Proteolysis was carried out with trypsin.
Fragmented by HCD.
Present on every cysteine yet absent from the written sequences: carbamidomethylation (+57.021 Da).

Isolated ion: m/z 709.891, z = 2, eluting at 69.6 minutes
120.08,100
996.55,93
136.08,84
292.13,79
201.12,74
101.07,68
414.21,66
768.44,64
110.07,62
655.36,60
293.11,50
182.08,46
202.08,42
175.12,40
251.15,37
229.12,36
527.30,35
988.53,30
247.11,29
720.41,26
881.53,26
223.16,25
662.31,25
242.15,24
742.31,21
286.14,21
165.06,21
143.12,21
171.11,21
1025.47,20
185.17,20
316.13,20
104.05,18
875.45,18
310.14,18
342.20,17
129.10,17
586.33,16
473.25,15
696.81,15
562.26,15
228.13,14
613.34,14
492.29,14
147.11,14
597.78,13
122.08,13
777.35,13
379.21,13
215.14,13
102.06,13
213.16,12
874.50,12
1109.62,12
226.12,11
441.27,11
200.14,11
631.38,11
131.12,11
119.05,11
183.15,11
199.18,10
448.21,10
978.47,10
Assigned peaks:
b8	996.55
immonium Y	136.08
y2-H2O	292.13
immonium Q	101.07
b3	414.21
b6	768.44
immonium H	110.07
b5	655.36
y2-NH3	293.11
y1	182.08
b4	527.30
y8-NH3	988.53
b7	881.53
y7-NH3	875.45
y2	310.14
internal LID	342.20
internal IHLQ	492.29
internal HLQ	379.21
b7 2+	441.27
Call: YIHLQLIDIQY
Confidence in the match: 99%
Mods: none
Formula: C68H103N15O18
Intensity explained: 47%
Bonds covered: 8 of 10
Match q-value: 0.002
Neutral mass: 1417.767 Da
Stretches of unproven order: Y1-H3